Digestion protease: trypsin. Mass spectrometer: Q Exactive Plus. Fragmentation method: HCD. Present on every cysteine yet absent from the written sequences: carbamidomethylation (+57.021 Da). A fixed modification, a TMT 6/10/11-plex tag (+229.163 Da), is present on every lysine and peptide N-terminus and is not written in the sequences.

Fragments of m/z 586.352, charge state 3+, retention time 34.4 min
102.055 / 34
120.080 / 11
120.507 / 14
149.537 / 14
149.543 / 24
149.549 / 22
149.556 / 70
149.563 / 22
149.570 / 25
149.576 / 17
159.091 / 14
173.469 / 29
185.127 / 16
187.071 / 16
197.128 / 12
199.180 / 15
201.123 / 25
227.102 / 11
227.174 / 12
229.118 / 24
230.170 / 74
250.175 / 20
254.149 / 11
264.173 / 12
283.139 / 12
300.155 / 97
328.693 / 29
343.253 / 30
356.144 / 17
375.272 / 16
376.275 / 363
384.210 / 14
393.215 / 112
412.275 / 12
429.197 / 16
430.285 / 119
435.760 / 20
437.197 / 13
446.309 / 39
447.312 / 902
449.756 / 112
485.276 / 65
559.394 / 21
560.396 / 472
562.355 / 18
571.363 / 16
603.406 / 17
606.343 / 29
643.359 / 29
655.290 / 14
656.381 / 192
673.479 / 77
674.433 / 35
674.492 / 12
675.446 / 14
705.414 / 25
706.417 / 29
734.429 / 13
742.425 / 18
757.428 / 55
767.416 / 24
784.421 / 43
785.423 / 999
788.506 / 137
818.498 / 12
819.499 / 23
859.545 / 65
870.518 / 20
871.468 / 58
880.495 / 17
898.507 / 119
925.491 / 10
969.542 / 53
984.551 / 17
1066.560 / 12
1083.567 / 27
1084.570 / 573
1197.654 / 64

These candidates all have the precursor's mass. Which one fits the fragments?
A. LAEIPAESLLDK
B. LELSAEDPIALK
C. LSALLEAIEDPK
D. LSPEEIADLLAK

Answer: D
How many b and y ions match? 2 for A, 6 for B, 3 for C and 14 for D.

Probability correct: 99%
Matched peaks:
ion	m/z
immonium E	102.055
internal IA	185.127
internal AD	187.071
internal LL-CO	199.180
internal DL-CO	201.123
internal PE	227.102
internal LL	227.174
internal DL	229.118
whole tag	230.170
internal IAD	300.155
b1	343.253
internal PEE	356.144
y1	376.275
b2-H2O	412.275
internal EIAD	429.197
b2	430.285
y2	447.312
y3	560.396
internal PEEIAD	655.290
b4	656.381
y4	673.479
a5	757.428
b5-H2O	767.416
b5	785.423
y5	788.506
y6	859.545
b6-H2O	880.495
b6	898.507
b7	969.542
b8-H2O	1066.560
b8	1084.570
b9	1197.654